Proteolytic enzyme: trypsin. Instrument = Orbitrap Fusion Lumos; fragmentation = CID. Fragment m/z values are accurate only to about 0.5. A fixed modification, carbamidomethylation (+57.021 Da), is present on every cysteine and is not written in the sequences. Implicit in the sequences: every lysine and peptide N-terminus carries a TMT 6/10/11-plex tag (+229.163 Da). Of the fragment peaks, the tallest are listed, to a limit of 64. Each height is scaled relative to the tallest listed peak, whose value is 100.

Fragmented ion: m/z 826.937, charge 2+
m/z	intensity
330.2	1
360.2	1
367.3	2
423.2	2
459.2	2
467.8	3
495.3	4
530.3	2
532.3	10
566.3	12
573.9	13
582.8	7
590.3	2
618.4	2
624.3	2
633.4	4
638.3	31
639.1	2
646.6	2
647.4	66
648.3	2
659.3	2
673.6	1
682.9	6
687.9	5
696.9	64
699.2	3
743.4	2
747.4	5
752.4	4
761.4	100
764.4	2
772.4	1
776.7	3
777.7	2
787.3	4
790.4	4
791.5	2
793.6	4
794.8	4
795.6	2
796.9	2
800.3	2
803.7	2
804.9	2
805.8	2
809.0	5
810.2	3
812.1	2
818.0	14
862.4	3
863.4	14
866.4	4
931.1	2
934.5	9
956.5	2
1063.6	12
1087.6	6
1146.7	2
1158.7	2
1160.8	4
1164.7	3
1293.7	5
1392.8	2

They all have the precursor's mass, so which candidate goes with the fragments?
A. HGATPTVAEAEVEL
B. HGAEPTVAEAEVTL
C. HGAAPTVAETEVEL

C

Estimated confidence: 0.99
Assignments:
590.3	y5
790.4	y7
1087.6	y10
495.3	b3
566.3	b4
764.4	b6
863.4	b7
934.5	b8
1063.6	b9
532.3	b9^2+
1164.7	b10
1293.7	b11
647.4	b11^2+
1392.8	b12
696.9	b12^2+
761.4	b13^2+
747.4	b6-17
1146.7	b10-18
573.9	b10-18^2+
638.3	b11-18^2+
818.0	precursor-18^2+
791.5	y7 isotope